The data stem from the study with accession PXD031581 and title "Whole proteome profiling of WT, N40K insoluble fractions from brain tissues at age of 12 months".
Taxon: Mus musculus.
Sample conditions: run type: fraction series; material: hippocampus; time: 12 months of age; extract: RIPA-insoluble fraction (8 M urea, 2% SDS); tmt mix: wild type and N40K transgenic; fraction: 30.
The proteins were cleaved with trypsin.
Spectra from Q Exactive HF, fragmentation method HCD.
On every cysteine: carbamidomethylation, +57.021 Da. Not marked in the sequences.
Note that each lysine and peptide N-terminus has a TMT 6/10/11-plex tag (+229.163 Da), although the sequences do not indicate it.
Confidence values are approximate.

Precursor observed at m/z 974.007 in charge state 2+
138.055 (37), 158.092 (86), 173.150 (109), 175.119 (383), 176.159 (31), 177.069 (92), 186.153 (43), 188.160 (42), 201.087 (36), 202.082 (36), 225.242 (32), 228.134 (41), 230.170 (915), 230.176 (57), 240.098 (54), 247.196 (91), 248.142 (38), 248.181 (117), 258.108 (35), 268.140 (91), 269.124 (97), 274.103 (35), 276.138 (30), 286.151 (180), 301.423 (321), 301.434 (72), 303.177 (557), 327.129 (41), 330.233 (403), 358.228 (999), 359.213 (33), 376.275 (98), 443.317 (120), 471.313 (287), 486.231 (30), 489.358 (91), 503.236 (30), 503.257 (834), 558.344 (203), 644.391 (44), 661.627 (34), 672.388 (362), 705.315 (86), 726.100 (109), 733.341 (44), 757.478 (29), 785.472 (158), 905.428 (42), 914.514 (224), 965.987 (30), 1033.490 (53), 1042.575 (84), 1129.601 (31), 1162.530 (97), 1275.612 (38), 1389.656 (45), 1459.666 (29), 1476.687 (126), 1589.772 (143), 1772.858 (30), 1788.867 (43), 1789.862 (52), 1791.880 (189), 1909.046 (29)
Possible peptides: {"QISNLQ[+0.9840]QSISDAEQR": "99%"}
Share of listed intensity explained: 75%
Backbone bonds with an ion: 12 of 14
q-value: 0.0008
Source protein: Keratin, type II cytoskeletal 1 (KRT1, P04264)
Position in protein: 418-432
Taxon: Homo sapiens
Observed mass: 1945.999 Da
Stretches of unproven order: S10-D11, A12-E13
Peak labels: y1 175.12, y2 303.18, y4 503.26, y6 705.32, y8 905.43, y9 1033.49, y10 1162.53, y11 1275.61, y12 1389.66, y13 1476.69, y14 1589.77, b1 358.23, b2 471.31, b3 558.34, b4 672.39, b5 785.47, b6 914.51, b7 1042.58, b8 1129.60, y1-NH3 158.09, y2-NH3 286.15, y4-NH3 486.23, y13-NH3 1459.67, a1 330.23, a2 443.32, a4 644.39, a5 757.48, int(AE) 201.09, int(SN) 202.08, int(NL) 228.13, int(Q[+0.9840]Q) 258.11, int(SDA) 274.10, cleaved tag 230.17